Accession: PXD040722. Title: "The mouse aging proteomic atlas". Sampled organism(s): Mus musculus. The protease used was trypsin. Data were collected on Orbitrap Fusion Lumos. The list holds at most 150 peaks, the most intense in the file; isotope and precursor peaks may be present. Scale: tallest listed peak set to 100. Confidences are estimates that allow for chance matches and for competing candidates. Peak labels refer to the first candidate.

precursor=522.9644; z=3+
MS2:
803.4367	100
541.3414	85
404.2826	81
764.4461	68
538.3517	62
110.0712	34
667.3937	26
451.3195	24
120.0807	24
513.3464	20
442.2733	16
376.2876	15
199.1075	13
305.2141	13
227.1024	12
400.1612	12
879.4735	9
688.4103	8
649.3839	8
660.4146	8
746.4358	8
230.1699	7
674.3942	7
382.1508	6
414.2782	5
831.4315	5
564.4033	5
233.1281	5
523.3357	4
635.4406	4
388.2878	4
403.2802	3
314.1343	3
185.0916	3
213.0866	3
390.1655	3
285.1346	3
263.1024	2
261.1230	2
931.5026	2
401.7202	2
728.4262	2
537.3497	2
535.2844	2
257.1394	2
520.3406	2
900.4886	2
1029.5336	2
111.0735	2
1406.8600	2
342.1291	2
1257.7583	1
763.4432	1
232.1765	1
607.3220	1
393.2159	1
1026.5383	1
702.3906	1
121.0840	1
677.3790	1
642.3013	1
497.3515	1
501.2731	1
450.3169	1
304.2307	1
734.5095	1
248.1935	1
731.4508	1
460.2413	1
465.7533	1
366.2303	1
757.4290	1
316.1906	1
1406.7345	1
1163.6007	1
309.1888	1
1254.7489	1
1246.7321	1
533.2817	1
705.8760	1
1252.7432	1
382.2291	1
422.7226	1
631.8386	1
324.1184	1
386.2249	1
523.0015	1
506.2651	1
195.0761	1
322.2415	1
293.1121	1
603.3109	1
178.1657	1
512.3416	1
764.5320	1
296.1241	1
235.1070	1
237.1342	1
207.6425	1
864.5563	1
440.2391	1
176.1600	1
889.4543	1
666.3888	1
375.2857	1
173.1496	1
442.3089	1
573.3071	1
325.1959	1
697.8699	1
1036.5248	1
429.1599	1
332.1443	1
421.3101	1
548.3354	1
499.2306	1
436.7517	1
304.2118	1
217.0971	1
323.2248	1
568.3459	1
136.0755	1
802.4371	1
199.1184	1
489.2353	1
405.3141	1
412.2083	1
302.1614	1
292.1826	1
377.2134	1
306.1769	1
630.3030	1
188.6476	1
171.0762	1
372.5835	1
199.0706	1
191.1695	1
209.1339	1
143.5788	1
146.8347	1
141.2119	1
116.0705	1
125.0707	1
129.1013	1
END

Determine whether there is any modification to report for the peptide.
Yep: a TMTpro tag on the N-terminus and a TMTpro tag on K8.

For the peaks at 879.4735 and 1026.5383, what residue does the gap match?
The distance between the peaks is 147.0648, which fits the residue mass of phenylalanine (F), 147.0684.

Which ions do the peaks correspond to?
ion	m/z
y1	451.3195
y2	538.3517
y3	667.3937
y4	764.4461
y5	879.4735
y5 2+	440.2391
y6	1026.5383
y7	1163.6007
b1	404.2826
b2	541.3414
b3	688.4103
b4	803.4367
b5	900.4886
b6	1029.5336
y2-H2O	520.3406
y3-H2O	649.3839
y3-H2O 2+	325.1959
y4-H2O	746.4358
b4-H2O 2+	393.2159
b6-H2O 2+	506.2651
a1	376.2876
a2	513.3464
a3	660.4146
internal DP-CO	185.0916
internal PE-CO	199.1075
internal DP	213.0866
internal PE	227.1024
internal FD-CO	235.1070
internal HF-CO	257.1394
internal FD	263.1024
internal HF	285.1346
internal PES-H2O	296.1241
internal PES	314.1343
internal DPE-H2O	324.1184
internal DPE	342.1291
internal HFD	400.1612
internal DPES	429.1599
immonium H	110.0712
immonium F	120.0807
tag ion	305.2141
immonium H iso1	111.0735
immonium F iso1	121.0840

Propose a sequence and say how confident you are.
[TMTpro]-VHFDPESK[TMTpro]
Estimated confidence: very strong, 99%